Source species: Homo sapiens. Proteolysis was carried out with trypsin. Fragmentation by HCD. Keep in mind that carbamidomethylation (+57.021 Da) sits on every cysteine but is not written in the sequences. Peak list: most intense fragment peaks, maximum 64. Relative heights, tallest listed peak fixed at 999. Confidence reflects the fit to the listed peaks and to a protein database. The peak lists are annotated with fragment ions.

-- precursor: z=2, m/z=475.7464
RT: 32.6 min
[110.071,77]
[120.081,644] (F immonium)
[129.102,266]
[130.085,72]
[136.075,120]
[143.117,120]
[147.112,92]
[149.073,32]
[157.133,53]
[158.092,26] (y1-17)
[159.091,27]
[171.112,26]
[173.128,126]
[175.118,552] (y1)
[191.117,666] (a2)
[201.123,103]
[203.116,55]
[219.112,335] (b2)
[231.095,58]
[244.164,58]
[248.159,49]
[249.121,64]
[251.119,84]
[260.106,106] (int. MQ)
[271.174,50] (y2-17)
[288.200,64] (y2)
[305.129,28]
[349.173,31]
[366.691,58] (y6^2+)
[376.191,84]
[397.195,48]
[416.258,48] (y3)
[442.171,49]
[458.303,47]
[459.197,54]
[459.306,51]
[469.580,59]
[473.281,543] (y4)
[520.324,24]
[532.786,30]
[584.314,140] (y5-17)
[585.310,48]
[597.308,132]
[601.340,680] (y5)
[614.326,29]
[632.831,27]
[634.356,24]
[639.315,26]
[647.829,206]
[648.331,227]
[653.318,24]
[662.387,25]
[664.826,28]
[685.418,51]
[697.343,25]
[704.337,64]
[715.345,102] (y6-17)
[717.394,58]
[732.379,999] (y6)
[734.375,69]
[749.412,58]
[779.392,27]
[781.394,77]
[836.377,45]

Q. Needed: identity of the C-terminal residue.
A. R (arginine).

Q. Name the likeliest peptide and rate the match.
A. AFMQGQLR [confident]

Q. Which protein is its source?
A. ATP-dependent DNA helicase Q4 (RECQL4, O94761), residues 759 to 766.